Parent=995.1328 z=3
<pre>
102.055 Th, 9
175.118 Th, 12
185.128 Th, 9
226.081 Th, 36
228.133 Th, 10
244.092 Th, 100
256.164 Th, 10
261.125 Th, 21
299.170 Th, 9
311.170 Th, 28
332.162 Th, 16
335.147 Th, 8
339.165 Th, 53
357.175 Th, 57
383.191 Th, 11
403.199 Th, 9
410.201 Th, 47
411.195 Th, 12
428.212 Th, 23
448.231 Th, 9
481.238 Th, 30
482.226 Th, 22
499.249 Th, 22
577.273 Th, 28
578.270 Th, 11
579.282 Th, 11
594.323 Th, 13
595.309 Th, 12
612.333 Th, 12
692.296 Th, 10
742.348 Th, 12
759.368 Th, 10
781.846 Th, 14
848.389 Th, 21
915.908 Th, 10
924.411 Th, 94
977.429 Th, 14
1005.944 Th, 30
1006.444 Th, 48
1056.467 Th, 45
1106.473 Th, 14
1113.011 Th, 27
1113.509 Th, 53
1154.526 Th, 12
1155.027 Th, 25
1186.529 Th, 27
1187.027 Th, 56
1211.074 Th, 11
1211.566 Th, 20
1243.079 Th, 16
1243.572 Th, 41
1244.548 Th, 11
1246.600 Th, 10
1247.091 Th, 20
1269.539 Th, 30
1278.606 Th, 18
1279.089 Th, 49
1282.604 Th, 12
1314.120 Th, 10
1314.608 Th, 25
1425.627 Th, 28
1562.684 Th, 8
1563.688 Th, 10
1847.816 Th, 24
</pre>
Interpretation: ENLAALM(ox)ITYPSTHGVYEEGVDEIC(cam)R, firm
PTMs: oxidation on M7 and carbamidomethylation on C25; Elemental formula: C128H199N33O45S2; Theoretical neutral mass: 2982.3739 Da; Error: +0.9 ppm; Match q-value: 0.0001; Protein: Glycine cleavage system P protein (AXG93_1062s1130, A0A176W5Y8); Precursor neutral mass: 2982.377 Da
Interpreted peaks: {"102.055": "a_1", "175.118": "y_1", "185.128": "LA internal", "226.081": "b_2-H2O", "228.133": "NL internal", "244.092": "b_2", "256.164": "LAA internal", "261.125": "LM(ox) internal", "299.170": "NLA internal", "332.162": "ALM(ox) internal", "335.147": "y_2", "339.165": "b_3-H2O", "357.175": "b_3", "403.199": "AALM(ox) internal", "410.201": "b_4-H2O", "428.212": "b_4", "448.231": "y_3", "481.238": "b_5-H2O", "482.226": "b_5-NH3", "499.249": "b_5", "577.273": "y_4", "579.282": "PSTHGV internal", "594.323": "b_6-H2O", "595.309": "b_6-NH3", "612.333": "b_6", "692.296": "y_5", "742.348": "b_7-NH3", "759.368": "b_7", "781.846": "y_13++", "848.389": "y_7", "924.411": "y_16++", "977.429": "y_8", "1005.944": "y_17++", "1006.444": "y_17++ M+1", "1056.467": "y_18++", "1106.473": "y_9", "1113.011": "y_19++", "1113.509": "y_19++ M+1", "1154.526": "y_20-CH4SO++", "1155.027": "y_20-CH4SO++ M+1", "1186.529": "y_20++", "1187.027": "y_20++ M+1", "1269.539": "y_10", "1425.627": "y_12", "1562.684": "y_13", "1563.688": "y_13 M+1", "1847.816": "y_16"}

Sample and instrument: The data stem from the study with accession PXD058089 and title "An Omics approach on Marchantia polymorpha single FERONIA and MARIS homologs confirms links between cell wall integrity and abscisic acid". This one is from Marchantia polymorpha. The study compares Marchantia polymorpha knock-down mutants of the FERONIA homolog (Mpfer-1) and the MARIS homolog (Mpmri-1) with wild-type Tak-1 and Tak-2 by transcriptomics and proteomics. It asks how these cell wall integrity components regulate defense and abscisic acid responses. Experimental condition: run type: fraction series; material: thallus with rhizoids; pooled conditions: Tak-1, Tak-2, Mpfer-1, Mpmri-1; extract: strong cation exchange fractionation; fraction: SCX fraction 7. Digestion enzyme: trypsin. The measurements used Q Exactive Plus as the mass spectrometer and HCD for fragmentation.